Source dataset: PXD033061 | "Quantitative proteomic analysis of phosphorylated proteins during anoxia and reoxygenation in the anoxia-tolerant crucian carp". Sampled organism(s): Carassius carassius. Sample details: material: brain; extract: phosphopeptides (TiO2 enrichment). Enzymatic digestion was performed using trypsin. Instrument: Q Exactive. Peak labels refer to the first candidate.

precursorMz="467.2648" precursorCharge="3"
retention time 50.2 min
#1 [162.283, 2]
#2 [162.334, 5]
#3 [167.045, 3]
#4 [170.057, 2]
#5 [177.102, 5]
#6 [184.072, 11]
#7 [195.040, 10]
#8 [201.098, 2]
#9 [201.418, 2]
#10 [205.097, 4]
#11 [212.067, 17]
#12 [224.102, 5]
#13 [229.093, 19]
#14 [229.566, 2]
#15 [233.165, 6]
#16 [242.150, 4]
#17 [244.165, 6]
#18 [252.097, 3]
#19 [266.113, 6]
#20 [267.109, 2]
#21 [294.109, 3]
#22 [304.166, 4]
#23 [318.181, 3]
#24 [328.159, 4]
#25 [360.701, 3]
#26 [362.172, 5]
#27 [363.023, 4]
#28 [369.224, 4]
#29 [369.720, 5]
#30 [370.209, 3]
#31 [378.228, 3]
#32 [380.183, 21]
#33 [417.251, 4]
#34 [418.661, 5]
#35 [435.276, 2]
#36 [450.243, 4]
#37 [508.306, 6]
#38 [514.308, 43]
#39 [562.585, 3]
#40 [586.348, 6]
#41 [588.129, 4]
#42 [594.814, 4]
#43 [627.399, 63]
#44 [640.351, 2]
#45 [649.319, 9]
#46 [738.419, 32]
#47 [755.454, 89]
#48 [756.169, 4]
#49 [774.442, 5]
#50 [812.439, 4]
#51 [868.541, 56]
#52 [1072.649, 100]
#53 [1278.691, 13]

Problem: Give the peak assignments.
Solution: 244.165: y2, 514.308: y4, 627.399: y5, 755.454: y6, 378.228: y6^2+, 868.541: y7, 508.306: y8^2+, 586.348: y10^2+, 229.093: b2, 328.159: b3, 738.419: y6-NH3, 369.720: y6-NH3^2+, 212.067: b2-NH3, 201.098: a2, 177.102: internal GF-CO, 205.097: internal GF, 242.150: internal IQ, 304.166: internal VGF, 318.181: internal GFI, 417.251: internal VGFI

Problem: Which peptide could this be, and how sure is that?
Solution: NNVGFIQLNRPK (0.99)

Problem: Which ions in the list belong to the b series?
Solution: b2 and b3.

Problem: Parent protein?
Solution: Enoyl-CoA hydratase, mitochondrial (echs1, A0A6P6L5I2, Carassius auratus), residues 46 to 57.